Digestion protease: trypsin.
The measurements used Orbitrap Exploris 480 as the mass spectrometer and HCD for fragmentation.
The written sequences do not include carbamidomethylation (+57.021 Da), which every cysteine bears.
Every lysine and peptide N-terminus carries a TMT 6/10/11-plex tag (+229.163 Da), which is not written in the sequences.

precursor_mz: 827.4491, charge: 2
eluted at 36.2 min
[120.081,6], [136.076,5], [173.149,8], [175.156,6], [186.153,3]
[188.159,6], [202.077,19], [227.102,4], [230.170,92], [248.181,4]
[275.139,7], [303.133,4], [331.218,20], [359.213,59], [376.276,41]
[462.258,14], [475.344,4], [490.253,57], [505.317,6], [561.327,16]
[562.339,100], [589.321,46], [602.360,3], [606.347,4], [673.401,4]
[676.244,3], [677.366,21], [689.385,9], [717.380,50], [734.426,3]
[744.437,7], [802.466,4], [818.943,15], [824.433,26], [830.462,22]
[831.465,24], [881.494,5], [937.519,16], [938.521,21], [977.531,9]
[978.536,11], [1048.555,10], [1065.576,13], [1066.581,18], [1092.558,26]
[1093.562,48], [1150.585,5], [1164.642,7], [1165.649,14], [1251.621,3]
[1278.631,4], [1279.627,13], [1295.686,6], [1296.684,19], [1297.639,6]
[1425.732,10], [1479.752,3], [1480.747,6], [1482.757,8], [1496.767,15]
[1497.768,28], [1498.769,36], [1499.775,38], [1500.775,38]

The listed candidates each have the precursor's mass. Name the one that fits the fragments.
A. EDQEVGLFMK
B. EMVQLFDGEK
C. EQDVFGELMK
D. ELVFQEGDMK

It's B: EMVQLFDGEK. Ion matches (b and y): 4 for A, 17 for B, 4 for C and 4 for D.

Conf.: 99%
What each peak is:
mz,ion
120.081,F immonium
230.170,whole tag
331.218,a1+
359.213,b1+
376.276,y1+
462.258,a2+
490.253,b2+
505.317,y2+
561.327,a3+
562.339,y3+
589.321,b3+
677.366,y4+
689.385,a4+
717.380,b4+
802.466,a5+
818.943,prec-NH3++
824.433,y5+
830.462,b5+
937.519,y6+
977.531,b6+
1048.555,y7-NH3+
1065.576,y7+
1092.558,b7+
1164.642,y8+
1278.631,b9+
1295.686,y9+